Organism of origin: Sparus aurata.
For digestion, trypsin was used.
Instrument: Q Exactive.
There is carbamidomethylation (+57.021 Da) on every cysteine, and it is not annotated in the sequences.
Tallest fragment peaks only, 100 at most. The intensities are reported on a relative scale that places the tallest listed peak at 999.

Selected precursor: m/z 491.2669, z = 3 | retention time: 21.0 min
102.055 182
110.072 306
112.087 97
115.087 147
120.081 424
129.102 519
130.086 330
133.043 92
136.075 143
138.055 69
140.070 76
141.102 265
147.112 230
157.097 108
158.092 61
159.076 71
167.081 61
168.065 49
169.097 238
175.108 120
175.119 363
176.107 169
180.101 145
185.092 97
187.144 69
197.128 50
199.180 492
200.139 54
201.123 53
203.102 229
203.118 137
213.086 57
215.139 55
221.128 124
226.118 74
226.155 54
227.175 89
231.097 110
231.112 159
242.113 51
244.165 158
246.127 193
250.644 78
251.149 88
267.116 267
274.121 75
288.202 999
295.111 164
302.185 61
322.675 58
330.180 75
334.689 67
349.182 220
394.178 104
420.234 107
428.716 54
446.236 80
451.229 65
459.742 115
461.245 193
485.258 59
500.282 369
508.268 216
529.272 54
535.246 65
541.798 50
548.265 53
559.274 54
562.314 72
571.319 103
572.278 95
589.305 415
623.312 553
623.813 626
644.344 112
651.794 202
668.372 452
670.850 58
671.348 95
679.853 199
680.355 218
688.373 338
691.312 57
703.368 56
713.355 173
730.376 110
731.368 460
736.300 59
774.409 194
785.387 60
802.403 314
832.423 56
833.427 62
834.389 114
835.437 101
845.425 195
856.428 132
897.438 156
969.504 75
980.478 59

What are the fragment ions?
623.813 is y11++ M+1, 623.312 is y11++, 199.180 is a2+, 731.368 is y7+, 175.119 is y1+, 349.182 is y3+, 680.355 is y12++ M+1, 508.268 is y9++, 679.853 is y12++, 102.055 is immonium E, 713.355 is y7-H2O+, 112.087 is immonium R-NH3, 671.348 is y12-H2O++ M+1, 227.175 is b2+, 562.314 is b10++, 535.246 is y5+, 158.092 is y1-NH3+, 485.258 is p-H2O+++, 670.850 is y12-H2O++

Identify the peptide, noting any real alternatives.
1. IITEQRPVADSSR, probability 99%

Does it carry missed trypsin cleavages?
No, none.